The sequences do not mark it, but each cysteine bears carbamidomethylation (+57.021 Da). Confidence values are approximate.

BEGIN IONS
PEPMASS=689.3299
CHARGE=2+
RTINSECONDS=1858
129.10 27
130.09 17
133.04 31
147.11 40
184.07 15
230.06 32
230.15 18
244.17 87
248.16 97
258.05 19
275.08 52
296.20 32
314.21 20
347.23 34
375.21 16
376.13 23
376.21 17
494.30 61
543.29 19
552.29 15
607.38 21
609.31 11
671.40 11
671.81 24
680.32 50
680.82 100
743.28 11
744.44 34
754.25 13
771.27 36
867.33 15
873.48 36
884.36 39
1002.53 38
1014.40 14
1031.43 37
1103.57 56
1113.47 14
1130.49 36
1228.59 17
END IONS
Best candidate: CNTEEHIFVTK (confident)
Chemical formula: C59H92N16O20S | Precursor error: +4.2 ppm | Backbone bonds with an ion: 10 of 10 | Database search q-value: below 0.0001 | Observed mass: 1376.645 Da
Peak labels:
680.82  p-NH3 2+
248.16  y2
494.30  y4
1103.57  y9
275.08  b2
680.32  p-H2O 2+
147.11  y1
884.36  b7
1002.53  y8
1031.43  b8
873.48  y7
771.27  b6
1130.49  b9
347.23  y3
744.44  y6
133.04  a1
129.10  y1-H2O
376.13  b3
607.38  y5
258.05  b2-NH3
543.29  y9-H2O 2+
230.15  y2-H2O
130.09  y1-NH3
867.33  b7-NH3
552.29  y9 2+
1014.40  b8-NH3
1113.47  b9-NH3
754.25  b6-NH3
609.31  y10 2+
743.28  a6

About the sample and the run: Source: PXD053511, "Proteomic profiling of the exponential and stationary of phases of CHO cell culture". Sample origin: Cricetulus griseus. Experimental condition: strain: CHO-K1GS (non-antibody producing); material: cell pellet; medium: CD FortiCHO with 4 mM L-glutamine; treatment: cycloheximide before harvest; dose: 100 µg/ml for 5 min; time: 96 h (exponential phase). The protease used was trypsin. Setup: Orbitrap Eclipse, HCD.